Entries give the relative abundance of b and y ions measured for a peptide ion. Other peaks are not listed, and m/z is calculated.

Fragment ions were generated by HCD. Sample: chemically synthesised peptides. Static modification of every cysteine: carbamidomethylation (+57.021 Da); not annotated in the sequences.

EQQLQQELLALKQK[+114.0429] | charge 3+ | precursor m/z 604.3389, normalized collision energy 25
258.108, 21 [b2]; 261.156, 13 [y1]; 315.700, 5 [y4++]; 351.219, 11 [y5++]; 386.167, 13 [b3]; 389.214, 15 [y2];
407.761, 12 [y6++]; 464.303, 4 [y7++]; 499.251, 33 [b4]; 517.309, 40 [y3]; 528.824, 2 [y8++]; 592.854, 17 [y9++];
627.310, 13 [b5]; 630.393, 62 [y4]; 656.883, 33 [y10++]; 701.430, 100 [y5]; 711.901, 2 [b12++]; 713.425, 31 [y11++];
755.368, 8 [b6]; 777.454, 30 [y12++]; 814.515, 60 [y6]; 884.411, 39 [b7]; 927.599, 19 [y7]; 997.495, 26 [b8];
1056.641, 6 [y8]; 1110.579, 2 [b9]; 1181.616, 3 [b10]; 1184.700, 2 [y9]

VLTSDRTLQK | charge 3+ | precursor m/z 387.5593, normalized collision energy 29
147.113, 28 [y1]; 213.160, 11 [b2]; 275.171, 4 [y2]; 323.206, 3 [y5++]; 387.211, 3 [b7++]; 424.235, 12 [y7++];
474.759, 100 [y8++]; 489.303, 3 [y4]; 531.301, 46 [y9++]; 645.404, 4 [y5]; 760.431, 6 [y6]; 847.463, 17 [y7];
948.511, 7 [y8]

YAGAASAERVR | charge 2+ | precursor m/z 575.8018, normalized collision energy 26
175.119, 100 [y1]; 235.108, 55 [b2]; 274.187, 15 [y2]; 292.129, 41 [b3]; 359.204, 12 [y6++]; 363.166, 28 [b4];
394.722, 8 [y7++]; 430.288, 69 [y3]; 434.203, 20 [b5]; 458.752, 73 [y9++]; 488.746, 6 [b10++]; 494.270, 38 [y10++];
559.331, 11 [y4]; 630.368, 12 [y5]; 717.400, 28 [y6]; 721.315, 19 [b8]; 788.437, 28 [y7]; 859.474, 7 [y8];
877.416, 18 [b9]; 916.496, 24 [y9]; 976.485, 50 [b10]

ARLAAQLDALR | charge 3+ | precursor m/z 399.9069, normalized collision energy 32
175.119, 37 [y1]; 206.637, 2 [b4++]; 242.156, 7 [b5++]; 288.203, 14 [y2]; 306.185, 2 [b6++]; 341.230, 12 [b3];
359.240, 67 [y3]; 412.267, 48 [b4]; 474.267, 100 [y4]; 483.304, 66 [b5]; 587.351, 46 [y5]; 611.362, 57 [b6];
715.410, 3 [y6]

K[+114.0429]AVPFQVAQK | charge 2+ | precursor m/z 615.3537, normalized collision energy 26
147.113, 9 [y1]; 275.171, 3 [y2]; 314.182, 16 [b2]; 346.208, 9 [y3]; 413.251, 75 [b3]; 445.277, 3 [y4];
785.430, 4 [b6]; 817.457, 100 [y7]; 884.499, 4 [b7]; 916.525, 30 [y8]; 955.536, 6 [b8]; 987.562, 6 [y9];
1083.595, 6 [b9]

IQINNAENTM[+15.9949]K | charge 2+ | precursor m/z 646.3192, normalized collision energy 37
147.113, 6 [y1]; 242.150, 100 [b2]; 294.148, 18 [y2]; 355.234, 4 [b3]; 395.196, 15 [y3]; 509.239, 17 [y4];
638.281, 12 [y5]; 709.319, 12 [y6]; 823.361, 10 [y7]; 937.404, 17 [y8]; 1050.488, 13 [y9]